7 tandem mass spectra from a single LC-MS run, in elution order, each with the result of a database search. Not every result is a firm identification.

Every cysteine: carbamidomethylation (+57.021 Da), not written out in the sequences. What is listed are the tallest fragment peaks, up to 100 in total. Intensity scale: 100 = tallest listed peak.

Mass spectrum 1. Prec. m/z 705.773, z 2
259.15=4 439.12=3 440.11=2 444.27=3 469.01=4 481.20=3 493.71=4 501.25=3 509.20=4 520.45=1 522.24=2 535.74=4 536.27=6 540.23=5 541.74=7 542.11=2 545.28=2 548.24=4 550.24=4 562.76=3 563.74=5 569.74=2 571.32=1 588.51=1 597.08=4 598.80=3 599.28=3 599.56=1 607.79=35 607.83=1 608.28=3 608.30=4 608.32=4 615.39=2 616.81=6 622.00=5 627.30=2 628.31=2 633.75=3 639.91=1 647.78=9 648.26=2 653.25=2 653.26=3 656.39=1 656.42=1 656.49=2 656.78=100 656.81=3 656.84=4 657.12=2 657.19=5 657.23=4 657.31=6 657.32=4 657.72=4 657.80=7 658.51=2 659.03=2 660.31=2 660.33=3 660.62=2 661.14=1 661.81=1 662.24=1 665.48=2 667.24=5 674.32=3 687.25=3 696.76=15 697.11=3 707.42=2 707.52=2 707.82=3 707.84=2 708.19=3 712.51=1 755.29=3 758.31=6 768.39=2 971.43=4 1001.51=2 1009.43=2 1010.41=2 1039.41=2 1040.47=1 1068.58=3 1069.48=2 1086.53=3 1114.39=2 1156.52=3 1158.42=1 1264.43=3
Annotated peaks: 758.31 y6 | 971.43 y8 | 550.24 y9++ | 633.75 y10++ | 662.24 y11++ | 440.11 b4 | 653.25 b6 | 1264.43 b11 | 660.33 y6-H3PO4 | 1001.51 y9-H3PO4 | 501.25 y9-H3PO4++ | 541.74 y9-NH3++ | 656.78 parent-H3PO4++ | 696.76 parent-H2O++
Ranked matches: {"SGS(+79.97)QGRTDS(+79.97)VEK": 0.45, "SGS(+79.97)QGRT(+79.97)DSVEK": 0.20, "S(+79.97)GSQGRTDS(+79.97)VEK": 0.15, "S(+79.97)GSQGRT(+79.97)DSVEK": 0.05}
The peaks do not settle the modification site.
Species: Homo sapiens

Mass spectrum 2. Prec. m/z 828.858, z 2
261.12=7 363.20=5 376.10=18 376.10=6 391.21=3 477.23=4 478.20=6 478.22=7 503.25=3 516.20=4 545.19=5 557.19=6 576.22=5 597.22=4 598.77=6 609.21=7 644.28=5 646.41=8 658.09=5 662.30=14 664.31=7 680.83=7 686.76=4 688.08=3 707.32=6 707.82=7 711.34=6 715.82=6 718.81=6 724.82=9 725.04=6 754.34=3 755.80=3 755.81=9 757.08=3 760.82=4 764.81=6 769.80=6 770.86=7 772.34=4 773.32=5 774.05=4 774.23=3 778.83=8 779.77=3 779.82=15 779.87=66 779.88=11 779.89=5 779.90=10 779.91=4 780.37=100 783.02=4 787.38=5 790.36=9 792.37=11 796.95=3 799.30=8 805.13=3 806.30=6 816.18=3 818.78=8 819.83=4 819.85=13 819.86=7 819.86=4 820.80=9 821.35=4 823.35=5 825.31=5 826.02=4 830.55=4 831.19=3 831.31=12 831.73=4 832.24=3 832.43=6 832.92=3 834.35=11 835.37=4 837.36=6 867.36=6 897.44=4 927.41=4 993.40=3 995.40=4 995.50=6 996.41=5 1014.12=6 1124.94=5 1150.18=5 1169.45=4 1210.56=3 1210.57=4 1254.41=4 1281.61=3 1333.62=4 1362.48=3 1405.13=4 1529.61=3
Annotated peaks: 478.22 y4 | 662.30 y6 | 790.36 y7 | 1210.57 y11 | 1281.61 y12 | 376.10 b3 | 867.36 b8 | 995.40 b9 | 755.80 b14++ | 644.28 y6-H2O | 772.34 y7-H2O | 773.32 y7-NH3 | 711.34 y14-H3PO4++ | 897.44 b9-H3PO4 | 598.77 b12-H3PO4++ | 779.87 parent-H3PO4++ | 819.85 parent-H2O++
Ranked matches: {"HAS(+79.97)APSHVQPSDSEK": 0.99}
Share of listed intensity explained: 23%
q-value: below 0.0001
Species: Homo sapiens

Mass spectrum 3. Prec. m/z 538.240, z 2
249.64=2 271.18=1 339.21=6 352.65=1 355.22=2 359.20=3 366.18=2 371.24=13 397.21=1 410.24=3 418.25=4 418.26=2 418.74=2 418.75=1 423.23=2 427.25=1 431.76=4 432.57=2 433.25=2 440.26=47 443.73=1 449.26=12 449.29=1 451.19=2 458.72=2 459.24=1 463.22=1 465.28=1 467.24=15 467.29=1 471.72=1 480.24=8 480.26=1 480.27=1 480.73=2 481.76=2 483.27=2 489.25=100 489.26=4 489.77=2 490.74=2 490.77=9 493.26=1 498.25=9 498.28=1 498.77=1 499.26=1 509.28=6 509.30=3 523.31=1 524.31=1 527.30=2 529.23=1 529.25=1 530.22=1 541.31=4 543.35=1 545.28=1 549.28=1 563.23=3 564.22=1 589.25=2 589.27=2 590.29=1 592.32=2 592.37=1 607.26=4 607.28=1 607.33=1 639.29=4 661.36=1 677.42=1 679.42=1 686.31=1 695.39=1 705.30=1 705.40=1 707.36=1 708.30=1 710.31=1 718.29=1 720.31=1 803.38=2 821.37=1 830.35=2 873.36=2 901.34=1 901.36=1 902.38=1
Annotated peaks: 371.24 y3 | 639.29 y5 | 901.36 b7 | 451.19 b7++ | 541.31 y5-H3PO4 | 708.30 y6-H3PO4 | 339.21 b3-H3PO4 | 440.26 b4-H3PO4 | 607.26 b5-H3PO4 | 352.65 b6-H3PO4++ | 803.38 b7-H3PO4 | 489.25 parent-H3PO4++ | 529.23 parent-H2O++
Ranked matches: {"RLS(+79.97)TS(+79.97)PVR": 0.95}
Share of listed intensity explained: 52%
Species: Homo sapiens

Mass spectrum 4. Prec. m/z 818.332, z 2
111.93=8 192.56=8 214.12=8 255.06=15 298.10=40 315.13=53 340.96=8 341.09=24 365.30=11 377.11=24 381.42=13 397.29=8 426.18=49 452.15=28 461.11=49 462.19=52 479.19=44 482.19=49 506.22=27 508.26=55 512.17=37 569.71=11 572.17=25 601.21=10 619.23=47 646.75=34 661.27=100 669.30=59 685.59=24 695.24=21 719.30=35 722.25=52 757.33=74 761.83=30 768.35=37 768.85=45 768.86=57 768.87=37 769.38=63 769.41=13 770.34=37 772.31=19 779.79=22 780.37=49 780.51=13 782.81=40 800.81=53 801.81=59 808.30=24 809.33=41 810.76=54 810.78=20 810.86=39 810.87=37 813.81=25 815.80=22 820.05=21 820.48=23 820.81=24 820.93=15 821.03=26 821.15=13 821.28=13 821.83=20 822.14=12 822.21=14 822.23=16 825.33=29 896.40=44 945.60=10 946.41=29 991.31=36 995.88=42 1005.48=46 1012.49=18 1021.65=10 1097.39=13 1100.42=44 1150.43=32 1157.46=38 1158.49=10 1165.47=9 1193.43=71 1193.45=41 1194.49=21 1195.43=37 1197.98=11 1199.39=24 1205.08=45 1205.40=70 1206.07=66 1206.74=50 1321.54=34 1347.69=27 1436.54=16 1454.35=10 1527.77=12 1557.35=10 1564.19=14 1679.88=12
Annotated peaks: 479.19 y4 | 1193.43 y9 | 1321.54 y10 | 661.27 y10++ | 1436.54 y11 | 782.81 y12++ | 315.13 b3 | 896.40 b7 | 1157.46 b9 | 722.25 y6-H2O | 298.10 b3-NH3 | 809.33 parent-H2O++
Ranked matches: {"AQDKPY(+79.97)ICTDCGK": 0.98}
Share of listed intensity explained: 18%
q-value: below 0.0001
Species: Homo sapiens

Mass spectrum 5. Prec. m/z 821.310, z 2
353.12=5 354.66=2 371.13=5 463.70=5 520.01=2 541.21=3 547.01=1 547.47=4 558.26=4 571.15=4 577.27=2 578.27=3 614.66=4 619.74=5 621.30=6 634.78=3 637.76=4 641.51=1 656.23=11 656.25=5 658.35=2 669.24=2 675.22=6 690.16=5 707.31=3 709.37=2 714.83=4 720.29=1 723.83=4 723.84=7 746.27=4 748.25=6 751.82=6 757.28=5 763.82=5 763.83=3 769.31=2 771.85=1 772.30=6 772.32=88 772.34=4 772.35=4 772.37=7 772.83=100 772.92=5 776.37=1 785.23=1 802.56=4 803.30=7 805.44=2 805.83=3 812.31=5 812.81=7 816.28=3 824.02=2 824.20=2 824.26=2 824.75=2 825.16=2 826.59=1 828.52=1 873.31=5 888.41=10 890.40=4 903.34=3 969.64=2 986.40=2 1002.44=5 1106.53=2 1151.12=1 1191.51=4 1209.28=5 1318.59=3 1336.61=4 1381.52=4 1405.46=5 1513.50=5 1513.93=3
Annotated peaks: 577.27 y4 | 873.31 y6 | 986.40 y7 | 1513.50 y12 | 757.28 y12++ | 353.12 b3 | 541.21 b5 | 656.23 b6 | 769.31 b7 | 748.25 b12++ | 888.41 y7-H3PO4 | 1191.51 y10-H3PO4 | 675.22 b11-NH3++ | 772.32 parent-H3PO4++ | 812.31 parent-H2O++ | 812.81 parent-H2O++ isotope
Ranked matches: {"KGS(+79.97)STDIS(+79.97)EDWEK": 0.75, "KGSS(+79.97)TDIS(+79.97)EDWEK": 0.15, "KGSST(+79.97)DIS(+79.97)EDWEK": 0.05}
The peaks do not settle the modification site.
Species: Homo sapiens

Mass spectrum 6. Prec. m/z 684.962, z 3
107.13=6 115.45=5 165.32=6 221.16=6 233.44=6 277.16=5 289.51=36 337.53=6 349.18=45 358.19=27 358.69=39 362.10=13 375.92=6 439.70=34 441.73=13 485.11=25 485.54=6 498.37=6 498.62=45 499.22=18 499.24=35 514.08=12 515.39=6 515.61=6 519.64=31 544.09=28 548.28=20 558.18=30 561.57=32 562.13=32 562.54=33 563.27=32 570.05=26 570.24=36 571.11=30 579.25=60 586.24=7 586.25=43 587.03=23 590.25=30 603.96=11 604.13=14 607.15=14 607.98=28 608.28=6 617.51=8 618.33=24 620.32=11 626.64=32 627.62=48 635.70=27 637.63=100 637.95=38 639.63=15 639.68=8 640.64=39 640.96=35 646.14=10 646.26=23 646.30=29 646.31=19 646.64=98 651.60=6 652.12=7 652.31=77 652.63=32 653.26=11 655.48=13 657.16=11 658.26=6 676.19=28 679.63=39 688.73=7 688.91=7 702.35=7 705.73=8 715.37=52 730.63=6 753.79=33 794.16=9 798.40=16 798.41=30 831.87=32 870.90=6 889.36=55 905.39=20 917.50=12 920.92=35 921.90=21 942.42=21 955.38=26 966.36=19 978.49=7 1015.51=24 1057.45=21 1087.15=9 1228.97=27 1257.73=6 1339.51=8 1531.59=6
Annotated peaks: 618.33 y5 | 715.37 y6 | 358.19 y6++ | 499.22 y8++ | 579.25 b9++ | 889.36 b14++ | 349.18 y6-H2O++ | 798.41 y7-H3PO4 | 702.35 y12-H3PO4++ | 570.24 b9-H2O++ | 652.31 parent-H3PO4+++
Ranked matches: {"LDRS(+79.97)FLEDTT(+79.97)PARDEK": 0.70, "LDRS(+79.97)FLEDT(+79.97)TPARDEK": 0.20, "LDRSFLEDT(+79.97)T(+79.97)PARDEK": 0.10}
The peaks do not settle the modification site.
Species: Homo sapiens

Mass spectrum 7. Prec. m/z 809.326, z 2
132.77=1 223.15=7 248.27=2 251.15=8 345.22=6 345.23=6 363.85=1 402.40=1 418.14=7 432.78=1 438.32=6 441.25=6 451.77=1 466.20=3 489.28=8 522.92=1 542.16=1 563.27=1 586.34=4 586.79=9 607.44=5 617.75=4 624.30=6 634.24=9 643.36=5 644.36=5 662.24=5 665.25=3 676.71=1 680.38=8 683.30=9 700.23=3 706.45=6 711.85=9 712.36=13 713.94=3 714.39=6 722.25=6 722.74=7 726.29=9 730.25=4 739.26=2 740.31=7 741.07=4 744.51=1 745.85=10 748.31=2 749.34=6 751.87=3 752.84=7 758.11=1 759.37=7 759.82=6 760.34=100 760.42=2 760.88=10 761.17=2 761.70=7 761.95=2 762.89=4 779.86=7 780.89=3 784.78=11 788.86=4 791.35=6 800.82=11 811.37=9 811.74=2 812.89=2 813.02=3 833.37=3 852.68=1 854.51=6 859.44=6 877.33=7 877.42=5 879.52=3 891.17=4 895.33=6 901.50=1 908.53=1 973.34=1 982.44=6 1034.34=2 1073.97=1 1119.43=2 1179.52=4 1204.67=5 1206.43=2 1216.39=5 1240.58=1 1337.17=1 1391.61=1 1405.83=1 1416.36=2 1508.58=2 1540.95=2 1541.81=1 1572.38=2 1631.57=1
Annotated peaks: 345.22 y3 | 489.28 y5 | 586.34 y6 | 643.36 y7 | 251.15 b2 | 418.14 b3 | 1216.39 b10 | 859.44 y9-H3PO4 | 563.27 b5-H3PO4 | 730.25 b6-H3PO4 | 877.33 b7-H3PO4 | 760.34 parent-H3PO4++ | 800.82 parent-NH3++
Ranked matches: {"HIS(+79.97)ENS(+79.97)FGPSGGLR": 0.99}
Share of listed intensity explained: 32%
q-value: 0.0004
Species: Homo sapiens

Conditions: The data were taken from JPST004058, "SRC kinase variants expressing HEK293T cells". The biological material was derived from Homo sapiens. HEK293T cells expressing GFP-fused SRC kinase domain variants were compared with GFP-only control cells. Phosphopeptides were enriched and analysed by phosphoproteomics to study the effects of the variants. Experimental condition: strain: HEK293T; material: cell lysate; extract: TiO2 phosphopeptide enrichment. Protease: trypsin.